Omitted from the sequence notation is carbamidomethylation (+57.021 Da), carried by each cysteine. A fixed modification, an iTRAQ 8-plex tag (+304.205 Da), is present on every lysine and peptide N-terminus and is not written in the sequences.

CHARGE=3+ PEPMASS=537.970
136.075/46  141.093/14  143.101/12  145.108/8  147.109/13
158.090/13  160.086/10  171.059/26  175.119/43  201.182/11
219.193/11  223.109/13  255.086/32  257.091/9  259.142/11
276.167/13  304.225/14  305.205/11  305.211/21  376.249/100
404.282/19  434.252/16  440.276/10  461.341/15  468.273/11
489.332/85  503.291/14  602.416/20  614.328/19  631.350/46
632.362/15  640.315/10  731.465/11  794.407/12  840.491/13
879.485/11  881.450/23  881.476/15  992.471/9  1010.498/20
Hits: {"ALIESYQNLTR": "99%"}
PTMs: only the fixed ones
Elemental formula: C64[13C]7H118N19[15N]O22
Intensity explained: 63%
Bond coverage: 9 of 10
Source protein: Abl interactor 1 (Abi1, Q8CBW3)
Protein positions: 18-28
Organism: Mus musculus
Measured neutral mass: 1610.888 Da
Residues the ladder does not order: N8-L9
Assigned peaks: 376.249 b1, 489.332 b2, 136.075 immonium Y, 631.350 y5, 175.119 y1, 881.450 y7, 305.211 intact tag, 602.416 b3, 1010.498 y8, 614.328 y5-NH3, 461.341 a2, 503.291 y4, 158.090 y1-NH3, 276.167 y2, 794.407 y6, 731.465 b4, 259.142 y2-NH3, 992.471 y8-H2O

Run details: Sample origin: Mus musculus. The sample: material: cultured fibroblast cells; time: 24 h treatment; medium: DMEM with 10% fetal bovine serum; mixed in run: normal NIH-3T3 and Ras-transformed NIH-3T3 cells treated with vehicle (DMSO), geldanamycin, PU-H71 or pochoxime A. Proteins were cut into peptides with trypsin. Instrument | TripleTOF 5600.